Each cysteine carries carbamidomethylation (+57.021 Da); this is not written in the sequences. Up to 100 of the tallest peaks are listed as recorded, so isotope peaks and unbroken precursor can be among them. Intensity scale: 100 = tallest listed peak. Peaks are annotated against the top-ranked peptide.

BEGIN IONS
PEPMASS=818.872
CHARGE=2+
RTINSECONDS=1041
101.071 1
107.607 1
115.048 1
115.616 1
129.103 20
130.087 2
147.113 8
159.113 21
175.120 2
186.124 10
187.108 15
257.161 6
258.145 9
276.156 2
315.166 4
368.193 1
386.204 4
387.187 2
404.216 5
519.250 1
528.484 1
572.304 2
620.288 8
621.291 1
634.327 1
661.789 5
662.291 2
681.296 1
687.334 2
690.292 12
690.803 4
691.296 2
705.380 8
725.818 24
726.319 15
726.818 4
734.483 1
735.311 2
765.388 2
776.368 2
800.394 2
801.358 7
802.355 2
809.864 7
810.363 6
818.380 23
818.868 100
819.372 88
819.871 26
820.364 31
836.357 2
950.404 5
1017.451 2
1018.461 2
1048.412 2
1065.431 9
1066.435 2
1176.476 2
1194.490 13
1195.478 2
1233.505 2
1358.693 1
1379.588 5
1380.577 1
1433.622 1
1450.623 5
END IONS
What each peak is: precursor++ at 818.868, precursor++ isotope at 819.372, precursor++ 2nd isotope at 819.871, y13++ at 725.818, a2 at 159.113, y1-H2O at 129.103, y13++ isotope at 726.319, b2 at 187.108, y10 at 1194.490, y12++ at 690.292, internal GK at 186.124, b3 at 258.145, y9 at 1065.431, y1 at 147.113, y5 at 620.288, precursor-H2O++ at 809.864, precursor-H2O++ isotope at 810.363, internal AGK at 257.161, y13 at 1450.623, y3 at 404.216, y11++ at 661.789, y12 at 1379.588, y8 at 950.404, b4 at 315.166, y3-H2O at 386.204, y13++ 2nd isotope at 726.818, b6 at 572.304, y3-NH3 at 387.187, y2 at 276.156, b7 at 687.334, y1-NH3 at 130.087, y9 isotope at 1066.435, y11++ isotope at 662.291, y10-H2O at 1176.476, b10 at 1017.451, b12 at 1233.505, y9-NH3 at 1048.412, b10 isotope at 1018.461, y6 at 735.311, y7 at 836.357, y5 isotope at 621.291, y13-NH3 at 1433.622, imm. Q at 101.071, b13++ at 681.296, y4 at 519.250
Matches:
- SVAGKEDNTDTDQEK: firm
Calculated mass: 1635.7224 Da | Explained intensity: 83% | Bond coverage: 13 of 14 | From protein: Kinesin-like protein KIF21A (KIF21A, Q7Z4S6) | Observed mass: 1635.729 Da | Order not fixed by the main ion series: S1-V2

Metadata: In terms of species, the sample is from Homo sapiens. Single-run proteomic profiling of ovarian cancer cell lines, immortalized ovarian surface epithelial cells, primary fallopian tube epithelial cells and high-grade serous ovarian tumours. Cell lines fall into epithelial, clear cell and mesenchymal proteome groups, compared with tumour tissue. Conditions of this sample: material: cell line; strain: IGROV1CP. The protein sample was treated with trypsin for digestion. MS2 fragmentation method: HCD.